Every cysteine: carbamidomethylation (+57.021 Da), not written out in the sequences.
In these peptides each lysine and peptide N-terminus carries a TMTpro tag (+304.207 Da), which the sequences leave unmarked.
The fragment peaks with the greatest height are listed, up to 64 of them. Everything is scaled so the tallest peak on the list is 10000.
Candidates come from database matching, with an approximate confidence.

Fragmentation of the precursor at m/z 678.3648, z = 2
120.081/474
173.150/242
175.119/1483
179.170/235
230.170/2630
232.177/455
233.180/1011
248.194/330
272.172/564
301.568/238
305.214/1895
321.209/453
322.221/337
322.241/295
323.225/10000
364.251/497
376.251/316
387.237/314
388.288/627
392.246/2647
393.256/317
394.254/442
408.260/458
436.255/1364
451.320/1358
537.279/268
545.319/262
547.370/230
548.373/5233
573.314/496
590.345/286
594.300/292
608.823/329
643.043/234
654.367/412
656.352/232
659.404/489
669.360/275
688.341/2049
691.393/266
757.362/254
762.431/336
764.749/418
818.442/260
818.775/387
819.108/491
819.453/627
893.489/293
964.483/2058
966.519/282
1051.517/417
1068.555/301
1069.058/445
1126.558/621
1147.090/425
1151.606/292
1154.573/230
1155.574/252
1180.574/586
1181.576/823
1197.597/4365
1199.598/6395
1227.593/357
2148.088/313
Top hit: SPTTAGFSQR, 99%
PTMs: only the fixed ones
Molecular formula: C52[13C]7H95N15[15N]2O19
Calculated monoisotopic mass: 1354.7166 Da
Precursor mass error: -1.1 ppm
Bonds covered: 7 of 9
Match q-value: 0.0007
Protein match: C-Jun-amino-terminal kinase-interacting protein 3 (Mapk8ip3, E9PSK7)
Protein positions: 588-597
Precursor neutral mass: 1354.715 Da
Marked peaks: y1+ 175.12; y4+ 537.28; y5+ 594.30; y9+ 964.48; b1+ 392.25; b3+ 590.35; b4+ 691.39; b5+ 762.43; b6+ 819.45; b7+ 966.52; a1+ 364.25; precursor-H2O++ 669.36; immonium F 120.08; cleaved tag 305.21

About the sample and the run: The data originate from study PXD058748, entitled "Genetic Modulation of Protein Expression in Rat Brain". The material is from Rattus norvegicus. Recorded for this sample: material: whole brain. Digestion: trypsin. Fragmentation: HCD; instrument: Orbitrap Fusion.